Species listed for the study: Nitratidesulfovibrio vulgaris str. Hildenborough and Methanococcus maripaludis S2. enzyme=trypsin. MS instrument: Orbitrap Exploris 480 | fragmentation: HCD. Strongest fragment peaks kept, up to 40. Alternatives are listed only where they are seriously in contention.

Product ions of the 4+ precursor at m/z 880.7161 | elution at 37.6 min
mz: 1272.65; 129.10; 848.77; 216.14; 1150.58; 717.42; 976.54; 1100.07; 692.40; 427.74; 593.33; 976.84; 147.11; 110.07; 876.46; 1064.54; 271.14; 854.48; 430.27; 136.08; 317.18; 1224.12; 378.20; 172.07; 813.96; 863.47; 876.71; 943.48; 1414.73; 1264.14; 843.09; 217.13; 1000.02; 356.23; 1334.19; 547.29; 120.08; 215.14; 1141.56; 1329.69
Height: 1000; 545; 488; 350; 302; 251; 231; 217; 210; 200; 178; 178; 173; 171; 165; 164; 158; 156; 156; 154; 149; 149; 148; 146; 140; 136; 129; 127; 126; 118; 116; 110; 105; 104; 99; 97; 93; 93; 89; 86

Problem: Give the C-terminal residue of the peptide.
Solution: Lysine (K)

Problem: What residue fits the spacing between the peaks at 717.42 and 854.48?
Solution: The peaks are 137.06 apart, matching histidine (H) with residue mass 137.06.

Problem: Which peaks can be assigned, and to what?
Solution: 147.11: y(1), 717.42: y(7), 854.48: y(8), 427.74: y(8)++, 813.96: y(15)++, 1000.02: y(18)++, 1064.54: y(19)++, 1100.07: y(20)++, 1150.58: y(21)++, 1224.12: y(22)++, 1272.65: y(23)++, 848.77: y(23)+++, 1414.73: y(26)++, 943.48: y(26)+++, 216.14: b(2), 317.18: b(3), 430.27: b(4), 593.33: b(5), 692.40: b(6), 863.47: b(8), 129.10: y(1)-H2O, 1264.14: y(23)-NH3++, 876.46: p-NH3++++, 172.07: int(GN), 215.14: int(TL), 271.14: int(VGN), 378.20: int(TLY), 110.07: imm(H), 120.08: imm(F), 136.08: imm(Y), 876.71: p-NH3++++ 13C

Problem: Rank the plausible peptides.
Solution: {"SKTLYVGNLPFTAEQEDVRDLFAAHGEVVSVK": "high, 99%"}

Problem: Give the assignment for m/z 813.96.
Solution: What appears at m/z 813.96 is y(15)++, namely the last 15 residues (VRDLFAAHGEVVSVK), charge 2+.